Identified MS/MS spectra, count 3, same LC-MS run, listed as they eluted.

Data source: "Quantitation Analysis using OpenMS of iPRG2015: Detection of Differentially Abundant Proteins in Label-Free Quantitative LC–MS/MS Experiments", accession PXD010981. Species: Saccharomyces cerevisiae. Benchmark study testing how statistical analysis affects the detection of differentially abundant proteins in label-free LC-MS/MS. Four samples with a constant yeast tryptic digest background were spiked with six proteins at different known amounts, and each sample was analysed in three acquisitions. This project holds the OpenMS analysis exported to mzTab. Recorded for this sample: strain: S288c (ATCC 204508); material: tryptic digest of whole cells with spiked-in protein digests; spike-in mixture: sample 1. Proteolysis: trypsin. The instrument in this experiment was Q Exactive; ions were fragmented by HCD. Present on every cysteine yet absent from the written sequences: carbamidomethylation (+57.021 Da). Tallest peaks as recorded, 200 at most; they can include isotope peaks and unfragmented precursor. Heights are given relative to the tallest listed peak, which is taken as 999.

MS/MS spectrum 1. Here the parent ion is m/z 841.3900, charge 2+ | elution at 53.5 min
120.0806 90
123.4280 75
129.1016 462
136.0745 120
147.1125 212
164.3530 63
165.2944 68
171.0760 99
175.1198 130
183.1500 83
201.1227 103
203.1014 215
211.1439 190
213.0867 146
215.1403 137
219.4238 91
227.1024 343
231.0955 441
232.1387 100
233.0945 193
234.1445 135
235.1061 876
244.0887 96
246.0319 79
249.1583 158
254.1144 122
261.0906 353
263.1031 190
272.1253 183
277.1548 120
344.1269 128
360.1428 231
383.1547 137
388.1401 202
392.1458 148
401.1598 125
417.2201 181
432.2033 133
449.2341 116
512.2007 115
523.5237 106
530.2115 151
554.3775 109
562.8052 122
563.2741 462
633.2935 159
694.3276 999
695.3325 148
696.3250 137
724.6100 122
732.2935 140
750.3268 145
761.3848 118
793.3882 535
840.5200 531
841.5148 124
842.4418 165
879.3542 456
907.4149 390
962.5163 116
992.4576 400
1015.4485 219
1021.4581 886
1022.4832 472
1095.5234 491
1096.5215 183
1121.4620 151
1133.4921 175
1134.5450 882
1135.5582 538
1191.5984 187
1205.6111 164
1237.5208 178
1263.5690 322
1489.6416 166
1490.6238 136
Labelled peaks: 129.1016 y1-H2O | 147.1125 y1 | 171.0760 b2-H2O | 234.1445 y2 | 272.1253 b3-H2O | 401.1598 b4-H2O | 432.2033 y4-NH3 | 449.2341 y4 | 530.2115 b5-H2O | 563.2741 y5 | 694.3276 y6 | 695.3325 y6 isotope | 793.3882 y7 | 907.4149 y8 | 1021.4581 y9 | 1134.5450 y10 | 1135.5582 y10 isotope
Sequence: STTEELNNVMNNTSK
Reliability: confident, 99%
Other contenders: none close
Modifications: none | Share of listed intensity explained: 36% | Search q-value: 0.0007 | Neutral mass: 1680.765 Da

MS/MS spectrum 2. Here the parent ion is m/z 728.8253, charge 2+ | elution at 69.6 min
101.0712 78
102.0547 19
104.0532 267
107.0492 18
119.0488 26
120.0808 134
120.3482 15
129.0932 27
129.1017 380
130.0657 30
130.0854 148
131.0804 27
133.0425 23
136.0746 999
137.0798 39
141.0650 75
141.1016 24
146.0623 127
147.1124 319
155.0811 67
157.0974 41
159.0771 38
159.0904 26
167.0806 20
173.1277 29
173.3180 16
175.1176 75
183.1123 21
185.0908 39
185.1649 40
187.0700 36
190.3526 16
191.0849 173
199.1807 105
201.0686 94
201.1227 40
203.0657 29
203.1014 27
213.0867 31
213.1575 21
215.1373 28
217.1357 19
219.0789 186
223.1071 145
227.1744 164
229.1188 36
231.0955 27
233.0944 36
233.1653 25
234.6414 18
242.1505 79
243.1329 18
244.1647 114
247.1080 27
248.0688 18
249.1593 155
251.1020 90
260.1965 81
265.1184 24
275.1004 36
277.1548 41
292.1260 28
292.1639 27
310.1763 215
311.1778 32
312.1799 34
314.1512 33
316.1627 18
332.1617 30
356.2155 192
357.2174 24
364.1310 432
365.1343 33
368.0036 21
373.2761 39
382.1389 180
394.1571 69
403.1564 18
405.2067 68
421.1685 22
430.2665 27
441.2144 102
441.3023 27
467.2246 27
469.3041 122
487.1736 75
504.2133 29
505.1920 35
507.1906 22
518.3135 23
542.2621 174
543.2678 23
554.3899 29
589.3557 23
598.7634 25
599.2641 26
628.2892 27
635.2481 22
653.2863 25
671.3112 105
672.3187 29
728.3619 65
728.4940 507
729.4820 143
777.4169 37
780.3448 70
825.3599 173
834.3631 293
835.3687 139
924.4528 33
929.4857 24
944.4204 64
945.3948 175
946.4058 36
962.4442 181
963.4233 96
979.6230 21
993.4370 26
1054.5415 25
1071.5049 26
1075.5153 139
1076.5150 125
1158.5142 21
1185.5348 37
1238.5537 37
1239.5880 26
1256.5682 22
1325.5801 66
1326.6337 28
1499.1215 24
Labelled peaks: 101.0712 imm. Q | 102.0547 imm. E | 104.0532 imm. M | 129.1017 y1-H2O | 130.0854 y1-NH3 | 136.0746 imm. Y | 137.0798 imm. Y isotope | 147.1124 y1 | 191.0849 a2 | 201.0686 b2-H2O | 203.1014 int. ET-CO | 213.0867 int. ET-H2O | 219.0789 b2 | 223.1071 int. SY-CO | 231.0955 int. ET | 233.0944 int. TM | 242.1505 int. LQ | 249.1593 int. YL-CO | 251.1020 int. SY | 277.1548 int. YL | 292.1260 int. QY | 292.1639 y2-H2O | 310.1763 y2 | 311.1778 y2 isotope | 364.1310 b3-H2O | 365.1343 b3-H2O isotope | 382.1389 b3 | 394.1571 int. YET | 403.1564 int. QYE-H2O | 421.1685 int. QYE | 441.2144 y3 | 542.2621 y4 | 543.2678 y4 isotope | 653.2863 y5-H2O | 671.3112 y5 | 672.3187 y5 isotope | 834.3631 y6 | 835.3687 y6 isotope | 944.4204 y7-H2O | 945.3948 y7-NH3 | 946.4058 y7-NH3 isotope | 962.4442 y7 | 1075.5153 y8 | 1076.5150 y8 isotope | 1238.5537 y9 | 1325.5801 y10
Sequence: MSYLQYETMYK
Reliability: confident, 99%
Other contenders: none close
Modifications: none | Share of listed intensity explained: 59% | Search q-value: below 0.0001 | Neutral mass: 1455.636 Da

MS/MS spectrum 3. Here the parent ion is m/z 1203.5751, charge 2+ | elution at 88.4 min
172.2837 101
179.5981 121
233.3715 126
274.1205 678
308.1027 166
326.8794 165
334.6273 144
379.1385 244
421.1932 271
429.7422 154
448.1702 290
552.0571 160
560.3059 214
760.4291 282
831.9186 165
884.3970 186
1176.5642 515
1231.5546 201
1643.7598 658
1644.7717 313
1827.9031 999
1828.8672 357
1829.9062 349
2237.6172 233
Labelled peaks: 274.1205 b2 | 421.1932 b3 | 560.3059 y5 | 760.4291 y7 | 1176.5642 y11 | 1827.9031 y17 | 1828.8672 b17-H2O
Sequence: ICFASPSPLQEACANSINDALK
Reliability: probable, 90%
Other contenders: none close
Modifications: only the fixed ones | Share of listed intensity explained: 47% | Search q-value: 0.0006 | Neutral mass: 2405.136 Da